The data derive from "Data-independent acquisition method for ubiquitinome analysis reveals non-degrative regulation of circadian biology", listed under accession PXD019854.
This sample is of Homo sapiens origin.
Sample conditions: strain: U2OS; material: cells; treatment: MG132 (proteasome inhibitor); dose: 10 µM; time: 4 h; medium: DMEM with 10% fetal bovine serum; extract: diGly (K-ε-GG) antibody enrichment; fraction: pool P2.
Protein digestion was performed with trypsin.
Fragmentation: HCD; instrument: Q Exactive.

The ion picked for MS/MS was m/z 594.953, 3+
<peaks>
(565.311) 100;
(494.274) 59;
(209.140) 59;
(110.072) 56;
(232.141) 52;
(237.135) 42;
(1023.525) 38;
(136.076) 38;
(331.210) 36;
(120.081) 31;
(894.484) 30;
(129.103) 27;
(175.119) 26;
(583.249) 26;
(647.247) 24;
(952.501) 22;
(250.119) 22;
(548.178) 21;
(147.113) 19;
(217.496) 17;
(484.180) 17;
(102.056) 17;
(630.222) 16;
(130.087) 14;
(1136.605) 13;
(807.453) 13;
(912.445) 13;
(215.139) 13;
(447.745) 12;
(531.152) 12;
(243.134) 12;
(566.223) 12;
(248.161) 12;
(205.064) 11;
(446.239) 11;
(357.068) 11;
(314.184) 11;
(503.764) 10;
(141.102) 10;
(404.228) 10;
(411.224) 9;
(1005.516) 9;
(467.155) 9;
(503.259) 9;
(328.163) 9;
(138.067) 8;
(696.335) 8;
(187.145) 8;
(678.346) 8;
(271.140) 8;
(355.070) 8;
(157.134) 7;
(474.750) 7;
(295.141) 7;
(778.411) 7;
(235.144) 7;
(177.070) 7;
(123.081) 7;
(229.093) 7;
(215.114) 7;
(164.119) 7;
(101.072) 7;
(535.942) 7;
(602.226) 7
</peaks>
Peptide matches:
1. M[Oxidation]GDNNVIESK[GG]AYVGR [near certain, 99%]
PTMs: oxidation on M1 and a diglycine remnant of ubiquitin on K10
Chemical formula: C73H119N23O27S
Calculated mass: 1781.8366 Da
Bonds covered: 11 of 14
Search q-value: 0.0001
Protein: Dynactin subunit 6 (DCTN6, O00399)
Location: 101-115
Measured neutral mass: 1781.837 Da
Stretches of unproven order: M1-G2, D3-N5
Peak assignments: 175.119 (y_1), 232.141 (y_2), 331.210 (y_3), 494.274 (y_4), 565.311 (y_5), 807.453 (y_6), 404.228 (y_6²⁺), 894.484 (y_7), 447.745 (y_7²⁺), 1023.525 (y_8), 1136.605 (y_9), 205.064 (b_2), 548.178 (b_5), 647.247 (b_6), 215.114 (y_2-NH3), 314.184 (y_3-NH3), 1005.516 (y_8-H2O), 503.259 (y_8-H2O²⁺), 484.180 (b_5-CH4SO), 531.152 (b_5-NH3), 583.249 (b_6-CH4SO), 630.222 (b_6-NH3), 696.335 (b_7-CH4SO), 177.070 (a_2), 215.139 (internal IE-CO), 229.093 (internal NN), 243.134 (internal IE), 328.163 (internal NNV), 102.056 (imm E), 136.076 (imm Y), 503.764 (y_8-H2O²⁺ M+1)